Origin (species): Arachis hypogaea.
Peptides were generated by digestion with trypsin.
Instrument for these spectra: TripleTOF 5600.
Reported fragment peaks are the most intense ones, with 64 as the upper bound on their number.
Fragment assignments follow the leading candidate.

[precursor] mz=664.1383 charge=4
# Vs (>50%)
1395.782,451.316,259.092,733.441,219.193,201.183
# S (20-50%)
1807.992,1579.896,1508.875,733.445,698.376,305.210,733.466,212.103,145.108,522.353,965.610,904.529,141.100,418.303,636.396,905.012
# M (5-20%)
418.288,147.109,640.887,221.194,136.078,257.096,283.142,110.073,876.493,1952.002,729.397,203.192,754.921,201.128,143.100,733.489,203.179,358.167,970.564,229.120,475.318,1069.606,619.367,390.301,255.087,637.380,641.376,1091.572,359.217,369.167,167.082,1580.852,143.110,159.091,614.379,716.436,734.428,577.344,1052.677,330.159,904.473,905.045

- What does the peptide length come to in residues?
  A total of 16 residues.

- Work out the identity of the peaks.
  305.210 (tag ion), 390.301 (a1+), 418.303 (b1+), 451.316 (y1+), 522.353 (y2+), 619.367 (y3-NH3+), 636.396 (y3+), 640.887 (b6++), 716.436 (y4-NH3+), 733.445 (y4+), 904.529 (b11++), 965.610 (b3+), 1395.782 (b7+), 1508.875 (b8+), 1579.896 (b9+), 1807.992 (b11+)

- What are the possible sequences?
  [iTRAQ8plex]-IK[iTRAQ8plex]DSLDDLALDIPNAK[iTRAQ8plex]
Certainty: 0.99

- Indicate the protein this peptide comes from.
  MI domain-containing protein (Ahy_B01g054119, A0A445ATC1), residues 663 to 678 (other genes whose proteins hold it: 1).

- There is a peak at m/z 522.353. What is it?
  The ion at m/z 522.353 is y2+, corresponding to the last 2 residues (AK), charge 1+.

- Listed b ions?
  b1, b3, b6, b7, b8, b9 and b11.